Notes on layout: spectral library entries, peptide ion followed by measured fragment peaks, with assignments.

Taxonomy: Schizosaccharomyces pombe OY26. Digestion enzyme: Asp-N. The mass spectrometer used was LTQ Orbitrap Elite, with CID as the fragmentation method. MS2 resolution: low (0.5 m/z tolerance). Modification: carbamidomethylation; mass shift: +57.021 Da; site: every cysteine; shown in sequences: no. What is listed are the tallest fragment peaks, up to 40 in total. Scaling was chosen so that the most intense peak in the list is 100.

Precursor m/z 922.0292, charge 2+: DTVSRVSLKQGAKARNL
559.2	4	b5
712.4	4	?
721.1	4	?
729.2	5	y7
742.0	4	?
747.0	8	?
771.3	4	?
778.4	4	?
790.9	13	?
798.8	4	?
799.8	21	b15^2+
806.4	3	?
808.2	21	?
812.7	4	?
826.4	4	?
830.4	4	?
834.4	5	?
839.3	6	y8-H2O
840.4	6	?
842.6	5	?
847.1	5	?
848.4	18	?
856.0	23	?
857.0	39	?
858.3	6	b8
864.3	25	y16^2+
865.1	100	?
875.5	4	?
878.3	3	?
882.4	5	?
883.3	4	?
886.5	5	?
887.2	4	?
890.3	5	?
891.9	15	?
895.3	7	?
985.6	4	y9
986.6	6	b9
1185.7	6	y11
1284.7	6	y12
Confidence: 0.99

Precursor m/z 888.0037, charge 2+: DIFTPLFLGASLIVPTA
288.2	31	y3
376.3	6	b3
477.4	7	b4
541.6	9	?
623.2	13	?
700.3	10	y7
717.3	8	?
728.3	9	?
786.0	9	?
787.1	21	?
816.0	8	?
825.8	7	?
828.4	32	y9
834.3	25	b7
841.3	8	?
842.1	6	?
852.1	11	?
860.0	8	?
921.7	8	?
927.3	9	?
941.5	16	y10
942.7	7	y10 iso1
947.4	42	b8
948.5	9	b8 iso1
956.6	9	?
994.4	10	?
1002.7	13	?
1044.0	8	?
1075.6	8	b10
1083.7	7	?
1116.1	10	?
1162.6	17	b11
1224.6	7	?
1257.8	9	b12-H2O
1298.9	25	y13
1362.6	9	?
1388.9	33	b13
1470.0	8	?
1487.7	100	b14
1489.0	22	?
Confidence: 0.99

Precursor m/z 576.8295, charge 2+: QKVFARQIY
182.1	12	y1
239.1	21	b2-H2O
240.3	11	?
247.3	13	?
353.2	12	?
375.2	12	?
422.8	15	?
428.2	13	?
463.2	19	?
464.0	36	?
469.5	31	?
477.2	54	?
478.0	100	?
486.3	15	b4-NH3 or b8^2+
513.3	13	?
521.0	12	?
541.0	11	?
579.6	12	y4
609.5	21	?
637.0	16	?
650.5	32	y5
653.5	22	?
663.8	12	?
672.0	17	?
673.2	21	?
687.4	22	?
709.3	20	?
710.6	18	?
713.7	13	?
736.1	13	?
779.6	18	?
781.5	24	?
796.7	11	?
797.4	40	y6
798.6	21	?
896.5	38	y7
897.6	26	y7 iso1
954.7	18	?
969.4	15	?
970.5	19	?
Confidence: 0.99